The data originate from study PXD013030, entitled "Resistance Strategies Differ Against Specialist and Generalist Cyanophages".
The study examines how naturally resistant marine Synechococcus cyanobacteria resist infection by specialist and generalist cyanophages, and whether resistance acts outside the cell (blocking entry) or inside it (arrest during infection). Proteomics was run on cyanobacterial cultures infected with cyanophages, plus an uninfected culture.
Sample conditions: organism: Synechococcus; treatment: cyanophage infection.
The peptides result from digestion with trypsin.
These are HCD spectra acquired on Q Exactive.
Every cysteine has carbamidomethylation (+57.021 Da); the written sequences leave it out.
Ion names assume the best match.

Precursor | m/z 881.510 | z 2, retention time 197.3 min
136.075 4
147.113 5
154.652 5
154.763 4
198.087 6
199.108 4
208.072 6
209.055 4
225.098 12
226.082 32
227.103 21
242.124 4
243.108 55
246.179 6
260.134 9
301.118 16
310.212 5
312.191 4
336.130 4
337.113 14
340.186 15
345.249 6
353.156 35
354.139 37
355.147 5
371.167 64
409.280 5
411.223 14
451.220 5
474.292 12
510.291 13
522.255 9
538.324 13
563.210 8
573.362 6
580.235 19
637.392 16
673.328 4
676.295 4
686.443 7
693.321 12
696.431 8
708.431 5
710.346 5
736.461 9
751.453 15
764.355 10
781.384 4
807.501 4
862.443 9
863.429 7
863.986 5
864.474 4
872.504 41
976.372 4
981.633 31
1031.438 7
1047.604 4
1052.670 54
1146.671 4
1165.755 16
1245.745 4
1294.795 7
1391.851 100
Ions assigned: y_1 +K 147.113, y_2 +V 246.179, y_3 +V 345.249, y_4 +E 474.292, y_5 +V 573.362, y_6 +L 686.443, y_9 +VPV 981.633, y_10 +A 1052.670, y_11 +I 1165.755, y_12 +E 1294.795, y_13 +P 1391.851, y_13^2+ 696.431, b_2 +QN 243.108, b_3 +Q 371.167, b_6 +PEI 710.346, b_7 +A 781.384, y_14-H2O^2+ 751.453, b_2-H2O 225.098, b_2-NH3 226.082, b_3-H2O 353.156, b_3-NH3 354.139, b_5-NH3 580.235, b_6-NH3 693.321, b_7-NH3 764.355, b_8-H2O 862.443, b_8-NH3 863.429, parent-H2O^2+ 872.504, int PE-CO 199.108, int PE 227.103, int PVL 310.212, int PEI 340.186, int VPVL 409.280, int PEIA 411.223, int PEIAV 510.291, int PVLVE 538.324, int PVLVEV 637.392
Best match: QNQPEIAVPVLVEVVK (very high)
Elemental formula: C80H136N20O24
Calculated mass: 1761.0036 Da
Explained intensity: 81%
Cleavages seen: 12 of 15
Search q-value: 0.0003